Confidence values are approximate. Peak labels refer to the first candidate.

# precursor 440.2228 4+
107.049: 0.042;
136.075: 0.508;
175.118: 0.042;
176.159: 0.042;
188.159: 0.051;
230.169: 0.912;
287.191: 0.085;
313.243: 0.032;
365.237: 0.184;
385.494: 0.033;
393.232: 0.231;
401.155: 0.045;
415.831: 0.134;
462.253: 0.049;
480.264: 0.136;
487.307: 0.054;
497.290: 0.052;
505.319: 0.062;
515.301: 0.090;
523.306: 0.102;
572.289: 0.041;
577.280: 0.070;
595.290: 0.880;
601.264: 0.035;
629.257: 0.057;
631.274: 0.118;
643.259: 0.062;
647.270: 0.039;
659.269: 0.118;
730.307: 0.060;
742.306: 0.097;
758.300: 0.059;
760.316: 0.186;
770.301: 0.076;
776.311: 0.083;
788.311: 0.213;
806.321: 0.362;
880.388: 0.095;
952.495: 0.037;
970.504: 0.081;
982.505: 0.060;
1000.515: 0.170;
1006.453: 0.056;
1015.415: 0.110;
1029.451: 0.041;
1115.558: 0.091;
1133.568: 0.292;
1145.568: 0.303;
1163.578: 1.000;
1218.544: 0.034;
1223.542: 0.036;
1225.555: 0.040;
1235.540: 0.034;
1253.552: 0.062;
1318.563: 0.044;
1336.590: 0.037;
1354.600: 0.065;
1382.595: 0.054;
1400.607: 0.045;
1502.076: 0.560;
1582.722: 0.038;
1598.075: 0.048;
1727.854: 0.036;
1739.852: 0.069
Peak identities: -
Ranked matches: unknown
Observed mass: 1756.862 Da

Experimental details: Taxonomy: Nematostella vectensis. Experimental condition: material: decellularized mesoglea (extracellular matrix). Protease for the digest: trypsin. Spectra were acquired on Q Exactive.